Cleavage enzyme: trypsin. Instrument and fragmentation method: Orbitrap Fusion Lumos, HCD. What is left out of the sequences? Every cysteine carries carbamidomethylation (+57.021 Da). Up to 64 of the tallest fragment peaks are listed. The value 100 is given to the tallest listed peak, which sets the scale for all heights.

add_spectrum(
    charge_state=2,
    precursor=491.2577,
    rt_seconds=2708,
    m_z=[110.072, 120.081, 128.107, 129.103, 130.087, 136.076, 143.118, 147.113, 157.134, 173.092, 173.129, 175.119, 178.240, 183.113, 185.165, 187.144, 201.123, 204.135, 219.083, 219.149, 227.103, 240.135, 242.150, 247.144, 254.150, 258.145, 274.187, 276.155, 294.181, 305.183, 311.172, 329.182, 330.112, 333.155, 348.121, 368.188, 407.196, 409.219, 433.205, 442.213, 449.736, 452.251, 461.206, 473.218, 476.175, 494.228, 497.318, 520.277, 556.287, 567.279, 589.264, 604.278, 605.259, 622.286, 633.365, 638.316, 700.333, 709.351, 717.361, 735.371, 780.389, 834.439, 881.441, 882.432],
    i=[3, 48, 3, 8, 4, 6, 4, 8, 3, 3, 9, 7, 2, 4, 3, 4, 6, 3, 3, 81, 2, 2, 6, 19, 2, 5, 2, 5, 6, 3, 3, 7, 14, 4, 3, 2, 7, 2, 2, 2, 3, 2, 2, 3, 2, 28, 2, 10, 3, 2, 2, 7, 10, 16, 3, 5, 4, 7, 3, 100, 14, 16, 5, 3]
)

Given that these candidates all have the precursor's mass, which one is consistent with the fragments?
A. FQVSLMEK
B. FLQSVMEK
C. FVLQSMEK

FVLQSMEK, option C.

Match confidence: high, 99%
What each peak is: y_6+ at 735.371, a_2+ at 219.149, immonium F at 120.081, y_4+ at 494.228, b_2+ at 247.144, y_5+ at 622.286, y_7+ at 834.439, internal SME-H2O at 330.112, y_5-NH3+ at 605.259, y_1+ at 147.113, y_1-H2O+ at 129.103, internal LQS at 329.182, y_3+ at 407.196, y_5-H2O+ at 604.278, internal LQ at 242.150, y_2-H2O+ at 258.145, y_2+ at 276.155, y_1-NH3+ at 130.087, y_6-H2O+ at 717.361, internal SME at 348.121, internal LQS-H2O at 311.172, y_6++ at 368.188
Another precursor seems to contribute: VTAAADFTGK/2 at m/z 490.76, with b_2+ at 201.123, y_2+ at 204.135, y_3+ at 305.183, y_4+ at 452.251, y_5+ at 567.279, y_6+ at 638.316, y_7+ at 709.351, y_8+ at 780.389, y_9+ at 881.441